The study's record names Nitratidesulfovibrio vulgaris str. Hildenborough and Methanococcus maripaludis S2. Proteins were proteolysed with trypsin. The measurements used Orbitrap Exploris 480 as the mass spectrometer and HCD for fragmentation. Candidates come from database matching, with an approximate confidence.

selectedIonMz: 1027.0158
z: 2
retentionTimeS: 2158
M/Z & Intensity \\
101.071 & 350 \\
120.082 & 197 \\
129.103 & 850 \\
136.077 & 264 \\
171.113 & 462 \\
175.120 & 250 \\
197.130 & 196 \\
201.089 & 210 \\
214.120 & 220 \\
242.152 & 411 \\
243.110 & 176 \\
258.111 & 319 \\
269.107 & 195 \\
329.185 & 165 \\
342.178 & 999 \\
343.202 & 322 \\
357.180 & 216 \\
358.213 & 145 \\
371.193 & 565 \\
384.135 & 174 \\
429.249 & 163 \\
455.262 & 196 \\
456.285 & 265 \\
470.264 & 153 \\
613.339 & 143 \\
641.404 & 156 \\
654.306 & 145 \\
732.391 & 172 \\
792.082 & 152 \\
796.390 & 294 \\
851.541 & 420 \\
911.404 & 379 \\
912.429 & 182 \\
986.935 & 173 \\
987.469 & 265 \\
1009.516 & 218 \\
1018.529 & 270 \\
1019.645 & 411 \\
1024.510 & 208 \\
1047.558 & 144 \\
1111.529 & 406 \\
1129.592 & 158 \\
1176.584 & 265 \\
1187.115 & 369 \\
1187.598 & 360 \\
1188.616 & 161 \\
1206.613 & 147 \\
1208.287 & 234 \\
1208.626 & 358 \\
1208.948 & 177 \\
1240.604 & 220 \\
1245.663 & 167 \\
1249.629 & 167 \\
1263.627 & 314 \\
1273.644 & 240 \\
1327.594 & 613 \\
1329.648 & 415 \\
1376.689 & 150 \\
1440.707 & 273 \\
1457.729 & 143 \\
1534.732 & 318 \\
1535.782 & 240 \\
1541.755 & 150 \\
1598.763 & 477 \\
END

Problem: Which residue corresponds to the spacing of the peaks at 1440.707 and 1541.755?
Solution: Subtraction gives 101.048, which matches the residue mass of threonine (T) (101.048).

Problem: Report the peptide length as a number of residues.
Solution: 19 residues.

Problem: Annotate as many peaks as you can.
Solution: 175.120: y1 +R; 654.306: y5; 796.390: y7 +AA; 911.404: y8 +D; 1024.510: y9 +I; 1111.529: y10 +S; 1327.594: y12 +SE; 1440.707: y13 +L; 1541.755: y14 +T; 1598.763: y15 +G; 214.120: b2 +VN; 342.178: b3 +Q; 455.262: b4 +I; 613.339: b6 +GT; 1376.689: y13-CH4SO; 1240.604: b12-NH3; 258.111: int(DAA); 371.193: int(IDAA); 101.071: Imm-Q; 120.082: Imm-F

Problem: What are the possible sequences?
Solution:
#1 VNQIGTLSESIDAANM[Oxidation]AFR [90%]